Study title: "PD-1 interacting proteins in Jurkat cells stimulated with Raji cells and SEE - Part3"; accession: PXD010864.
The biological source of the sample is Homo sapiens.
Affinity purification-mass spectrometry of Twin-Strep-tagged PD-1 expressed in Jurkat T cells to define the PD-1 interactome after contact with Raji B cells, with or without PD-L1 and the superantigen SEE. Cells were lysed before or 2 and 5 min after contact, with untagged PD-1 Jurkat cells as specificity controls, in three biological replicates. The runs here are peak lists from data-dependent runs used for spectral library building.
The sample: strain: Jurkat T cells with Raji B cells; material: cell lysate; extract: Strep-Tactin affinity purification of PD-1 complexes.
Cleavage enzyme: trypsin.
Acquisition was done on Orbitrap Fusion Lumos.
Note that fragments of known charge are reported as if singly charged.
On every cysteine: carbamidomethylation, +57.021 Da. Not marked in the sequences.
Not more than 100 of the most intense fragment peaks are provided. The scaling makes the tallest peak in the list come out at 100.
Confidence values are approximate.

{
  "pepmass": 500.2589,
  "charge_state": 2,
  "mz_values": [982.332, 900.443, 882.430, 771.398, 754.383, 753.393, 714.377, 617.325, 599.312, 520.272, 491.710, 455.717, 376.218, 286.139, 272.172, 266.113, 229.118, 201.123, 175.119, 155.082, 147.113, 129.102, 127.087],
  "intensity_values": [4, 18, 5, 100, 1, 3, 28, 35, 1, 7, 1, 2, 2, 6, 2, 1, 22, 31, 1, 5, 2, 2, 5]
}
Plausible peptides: {"VEGPPGSTQK": "high"}
Chemical formula: C42H70N12O16
Monoisotopic mass: 998.5033 Da
Mass error: -0.0 ppm
Matched intensity: 95%
Cleavages seen: 7 of 9
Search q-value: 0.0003
Source protein: Tyrosine-protein kinase ZAP-70 (ZAP70, P43403)
Position in protein: 604-613
Species: Homo sapiens
Measured neutral mass: 998.503 Da
Fragment ions: [(127.087, "int(GP-CO)"), (129.102, "y1-H2O+"), (147.113, "y1+"), (155.082, "int(GP)"), (201.123, "a2+"), (229.118, "b2+"), (286.139, "b3+"), (376.218, "y3+"), (520.272, "y5+"), (599.312, "y6-H2O+"), (617.325, "y6+"), (714.377, "y7+"), (753.393, "y8-H2O+"), (771.398, "y8+"), (882.430, "y9-H2O+"), (900.443, "y9+")]